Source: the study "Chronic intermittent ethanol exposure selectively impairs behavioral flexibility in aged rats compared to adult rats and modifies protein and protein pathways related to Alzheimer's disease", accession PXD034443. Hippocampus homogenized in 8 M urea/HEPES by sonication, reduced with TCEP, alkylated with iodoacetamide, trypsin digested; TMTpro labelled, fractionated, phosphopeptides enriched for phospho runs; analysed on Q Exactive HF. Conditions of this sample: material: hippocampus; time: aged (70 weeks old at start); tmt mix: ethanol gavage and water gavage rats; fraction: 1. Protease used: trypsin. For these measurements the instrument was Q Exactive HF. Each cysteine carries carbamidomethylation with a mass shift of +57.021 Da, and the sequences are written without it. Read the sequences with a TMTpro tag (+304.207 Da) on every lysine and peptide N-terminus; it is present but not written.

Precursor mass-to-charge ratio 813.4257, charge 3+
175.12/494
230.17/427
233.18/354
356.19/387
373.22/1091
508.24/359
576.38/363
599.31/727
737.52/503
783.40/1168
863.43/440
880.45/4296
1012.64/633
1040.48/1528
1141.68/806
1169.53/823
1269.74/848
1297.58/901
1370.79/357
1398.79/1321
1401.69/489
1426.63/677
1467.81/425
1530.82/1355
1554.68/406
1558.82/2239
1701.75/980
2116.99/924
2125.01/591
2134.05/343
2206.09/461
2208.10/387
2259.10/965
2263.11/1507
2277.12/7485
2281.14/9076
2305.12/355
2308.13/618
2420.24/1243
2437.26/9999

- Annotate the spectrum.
  - 175.12: y1 +R
- 373.22: y3 +PT
- 599.31: y5 +PE
- 783.40: y7 +PS
- 880.45: y8 +P
- 1040.48: y9 +C
- 1169.53: y10 +E
- 1297.58: y11 +Q
- 1426.63: y12 +E
- 1554.68: y13 +Q
- 1701.75: y14 +F
- 737.52: b1 +K
- 1012.64: b3 +FQ
- 1141.68: b4 +E
- 1269.74: b5 +Q
- 1398.79: b6 +E
- 1558.82: b7 +C
- 356.19: y3-NH3
- 863.43: y8-NH3
- 1370.79: a6
- 1530.82: a7
- 508.24: internal PPSPE

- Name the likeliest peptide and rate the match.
  KFQEQECPPSPEPTR
Conf.: 99%

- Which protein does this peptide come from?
  RCG40097 (Rras2, F7ESH4), residues 177 to 191.

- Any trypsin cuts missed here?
  1, on the C-terminal side of K1.

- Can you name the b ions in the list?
  b1, b3, b4, b5, b6 and b7.